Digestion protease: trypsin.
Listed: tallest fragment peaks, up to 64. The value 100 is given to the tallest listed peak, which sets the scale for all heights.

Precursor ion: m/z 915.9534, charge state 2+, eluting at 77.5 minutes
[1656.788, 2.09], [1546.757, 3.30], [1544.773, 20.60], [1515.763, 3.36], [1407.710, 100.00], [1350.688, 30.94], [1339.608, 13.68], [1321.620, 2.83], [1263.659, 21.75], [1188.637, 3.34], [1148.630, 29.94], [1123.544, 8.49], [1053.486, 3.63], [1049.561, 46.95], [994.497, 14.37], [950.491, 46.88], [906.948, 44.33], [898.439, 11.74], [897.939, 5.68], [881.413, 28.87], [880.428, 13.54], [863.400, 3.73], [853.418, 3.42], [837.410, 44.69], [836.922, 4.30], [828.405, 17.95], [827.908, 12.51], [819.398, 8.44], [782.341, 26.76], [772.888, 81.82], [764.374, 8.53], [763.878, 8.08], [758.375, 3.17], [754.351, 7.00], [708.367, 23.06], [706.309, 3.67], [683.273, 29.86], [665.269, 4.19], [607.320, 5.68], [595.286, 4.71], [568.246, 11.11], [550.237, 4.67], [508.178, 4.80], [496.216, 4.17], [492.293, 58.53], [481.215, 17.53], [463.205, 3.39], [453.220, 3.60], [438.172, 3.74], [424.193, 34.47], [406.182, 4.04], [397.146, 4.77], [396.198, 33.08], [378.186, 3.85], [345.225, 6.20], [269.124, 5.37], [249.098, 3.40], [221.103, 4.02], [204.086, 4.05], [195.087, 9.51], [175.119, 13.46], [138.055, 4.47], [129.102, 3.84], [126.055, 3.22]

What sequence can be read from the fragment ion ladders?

The 2+ precursor ion, m/z 915.9534, has neutral mass 1829.892 Da.

y series | from C-terminus | start H2O + H+ (19.018):
y1 175.119: +156.101 = R
y3 345.225: +170.106 = possibly A + V, or G + L/I (order not shown)
y4 492.293: +147.068 = F
y5 607.320: +115.027 = D
y6 708.367: +101.047 = T
y7 837.410: +129.043 = E
y8 950.491: +113.081 = L/I
y9 1049.561: +99.070 = V
y10 1148.630: +99.069 = V
y11 1263.659: +115.029 = D
y12 1350.688: +87.029 = S
y13 1407.710: +57.022 = G
y14 1544.773: +137.063 = H
Step from the last y ion to MH+: 286.13 = a stretch of undetermined residues

b series (read from the N-terminus; start 1.007, a proton):
b? 424.193: +423.186 = a stretch of undetermined residues
b? 481.215: +57.022 = G
b? 568.246: +87.031 = S
b? 683.273: +115.027 = D
b? 782.341: +99.068 = V
b? 881.413: +99.072 = V
b? 994.497: +113.084 = L/I
b? 1123.544: +129.047 = E
b? 1339.608: +216.064 = possibly D + T, or E + S (order not shown)
b? 1656.788: +317.180 = a stretch of undetermined residues
Between the last b ion and the whole peptide (MH+ - H2O): 156.10 = R

That gives [gap 286.13]HGSDVVLETDF[gap 170.106]R; these steps do not settle the rest. Each L may be isoleucine.

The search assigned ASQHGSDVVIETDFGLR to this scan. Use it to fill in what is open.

- ASQ: calculated 286.128, observed 286.13
- GL: calculated 170.106, observed 170.106
The whole peptide comes to 1829.891 Da, against 1829.892 measured.

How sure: 99%
Fragment annotation:
mz,ion
175.12,y1
345.23,y3
492.29,y4
607.32,y5
708.37,y6
837.41,y7
950.49,y8
1049.56,y9
1148.63,y10
1263.66,y11
1350.69,y12
1407.71,y13
1544.77,y14
772.89,y14^2+
836.92,y15^2+
880.43,y16^2+
424.19,b4
481.22,b5
568.25,b6
683.27,b7
782.34,b8
881.41,b9
994.50,b10
1123.54,b11
1339.61,b13
1656.79,b16
819.40,y7-H2O
763.88,y14-H2O^2+
764.37,y14-NH3^2+
827.91,y15-H2O^2+
828.41,y15-NH3^2+
269.12,b3-H2O
406.18,b4-H2O
463.21,b5-H2O
550.24,b6-H2O
665.27,b7-H2O
863.40,b9-H2O
396.20,a4
453.22,a5
754.35,a8
853.42,a9
906.95,precursor-H2O^2+
195.09,internal HG
397.15,internal HGSD